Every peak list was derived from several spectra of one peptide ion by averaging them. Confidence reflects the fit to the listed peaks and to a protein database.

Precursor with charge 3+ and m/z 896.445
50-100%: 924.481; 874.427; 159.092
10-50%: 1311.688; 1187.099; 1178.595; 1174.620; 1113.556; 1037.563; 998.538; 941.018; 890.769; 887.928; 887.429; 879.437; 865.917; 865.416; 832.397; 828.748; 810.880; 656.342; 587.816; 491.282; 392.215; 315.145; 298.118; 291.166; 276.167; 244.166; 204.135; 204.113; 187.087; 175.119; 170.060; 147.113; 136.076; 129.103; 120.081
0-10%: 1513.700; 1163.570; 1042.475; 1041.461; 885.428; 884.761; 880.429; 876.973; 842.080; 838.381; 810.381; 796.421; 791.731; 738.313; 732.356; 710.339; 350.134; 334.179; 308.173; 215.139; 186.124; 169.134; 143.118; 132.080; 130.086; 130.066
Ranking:
#1 WQFDDDKLNTLHHLGAGTFVTSGK - 99%
Molecular formula: C121H179N33O37 | Explained intensity: 61% | Bond coverage: 15 of 23 | Stretches of unproven order: W1-Q2, L8-L11, G15-A16, G17-F19
Annotated peaks:
120.081 → F immonium
129.103 → y1-H2O
130.086 → y1-NH3
147.113 → y1
159.092 → W immonium
186.124 → y2-H2O
204.135 → y2
215.139 → int. TL
291.166 → y3
298.118 → b2-NH3
308.173 → int. HLG
315.145 → b2
392.215 → y4
491.282 → y5
587.816 → y12++
656.342 → y13++
791.731 → y22+++
796.421 → y8
876.973 → y17++
890.769 → precursor-NH3+++
924.481 → y10
941.018 → y18++
998.538 → y19++
1037.563 → y11
1113.556 → y21++
1174.620 → y12
1178.595 → y22-NH3++
1187.099 → y22++
1311.688 → y13
1513.700 → b12

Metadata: Material from Escherichia coli was analysed. Ion dissociation was performed by HCD.